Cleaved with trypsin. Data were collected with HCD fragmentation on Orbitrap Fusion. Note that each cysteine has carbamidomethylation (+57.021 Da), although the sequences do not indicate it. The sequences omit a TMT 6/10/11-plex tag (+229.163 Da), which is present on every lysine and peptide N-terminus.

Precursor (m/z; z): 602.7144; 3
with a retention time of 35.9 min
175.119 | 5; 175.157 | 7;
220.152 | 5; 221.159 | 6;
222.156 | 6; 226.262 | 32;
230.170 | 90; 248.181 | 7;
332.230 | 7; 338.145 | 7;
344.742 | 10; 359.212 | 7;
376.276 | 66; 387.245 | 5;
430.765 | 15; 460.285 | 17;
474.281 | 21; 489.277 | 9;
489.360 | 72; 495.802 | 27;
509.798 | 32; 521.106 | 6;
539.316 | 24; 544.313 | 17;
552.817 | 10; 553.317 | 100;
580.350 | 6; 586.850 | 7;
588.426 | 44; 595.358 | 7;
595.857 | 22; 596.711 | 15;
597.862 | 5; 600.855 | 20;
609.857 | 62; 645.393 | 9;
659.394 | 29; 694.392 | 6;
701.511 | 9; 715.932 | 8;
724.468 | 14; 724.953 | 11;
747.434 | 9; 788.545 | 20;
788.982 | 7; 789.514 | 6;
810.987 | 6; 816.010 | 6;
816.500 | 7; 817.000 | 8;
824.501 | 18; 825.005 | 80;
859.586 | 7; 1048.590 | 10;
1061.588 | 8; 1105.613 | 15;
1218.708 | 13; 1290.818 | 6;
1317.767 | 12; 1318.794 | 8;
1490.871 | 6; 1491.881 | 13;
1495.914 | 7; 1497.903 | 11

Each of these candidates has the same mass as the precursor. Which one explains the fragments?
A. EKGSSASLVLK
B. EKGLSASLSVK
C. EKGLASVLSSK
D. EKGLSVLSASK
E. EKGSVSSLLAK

Answer: A
Count of matched b and y ions: 19 for A, 5 for B, 5 for C, 5 for D and 6 for E.

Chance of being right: 99%
Annotated peaks:
230.170  intact tag
359.212  b1
376.276  y1
387.245  b3++
430.765  b4++
474.281  b5++
489.360  y2
509.798  b6++
544.313  b7-H2O++
553.317  b7++
588.426  y3
596.711  p-H2O+++
600.855  b8-H2O++
609.857  b8++
659.394  b9++
701.511  y4
715.932  b10++
724.468  y10++
788.545  y5
859.586  y6
1105.613  b7
1218.708  b8
1317.767  b9